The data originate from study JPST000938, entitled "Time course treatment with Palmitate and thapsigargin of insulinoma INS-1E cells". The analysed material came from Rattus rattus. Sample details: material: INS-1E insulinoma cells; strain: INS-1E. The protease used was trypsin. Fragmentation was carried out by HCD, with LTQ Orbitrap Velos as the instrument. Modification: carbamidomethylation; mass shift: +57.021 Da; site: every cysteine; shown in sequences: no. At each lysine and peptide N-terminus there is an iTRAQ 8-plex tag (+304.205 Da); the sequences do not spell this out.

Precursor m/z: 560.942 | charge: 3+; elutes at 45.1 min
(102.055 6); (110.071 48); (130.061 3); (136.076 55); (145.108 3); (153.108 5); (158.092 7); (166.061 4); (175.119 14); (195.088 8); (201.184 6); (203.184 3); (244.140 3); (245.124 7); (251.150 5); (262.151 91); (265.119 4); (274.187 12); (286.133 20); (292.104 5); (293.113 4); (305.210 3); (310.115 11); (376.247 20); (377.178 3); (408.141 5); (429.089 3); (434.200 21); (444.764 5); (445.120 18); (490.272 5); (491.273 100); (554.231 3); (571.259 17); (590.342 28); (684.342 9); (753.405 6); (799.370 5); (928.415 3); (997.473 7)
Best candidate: ADVYEDIHGDSR
Estimated probability: 0.99
Could also be: nothing close
Mods: only the fixed ones | Share of listed intensity explained: 88% | Cleavages seen: 11 of 11 | From protein: Splicing factor, arginine/serine-rich 14 (Predicted) (Sugp2, A6KA71) | Precursor neutral mass: 1679.804 Da
Explained peaks:
imm(E): 102.055
imm(H): 110.071
imm(Y): 136.076
y1-NH3: 158.092
y1: 175.119
internal HG: 195.088
y2-H2O: 244.140
y2-NH3: 245.124
internal IH: 251.150
y2: 262.151
internal YE-CO: 265.119
y5^2+: 286.133
internal YE: 293.113
cleaved tag: 305.210
internal HGD: 310.115
b1: 376.247
y3: 377.178
internal YED: 408.141
y4: 434.200
b2: 491.273
y5-NH3: 554.231
y5: 571.259
b3: 590.342
y6: 684.342
b4: 753.405
y7: 799.370
y8: 928.415
b6: 997.473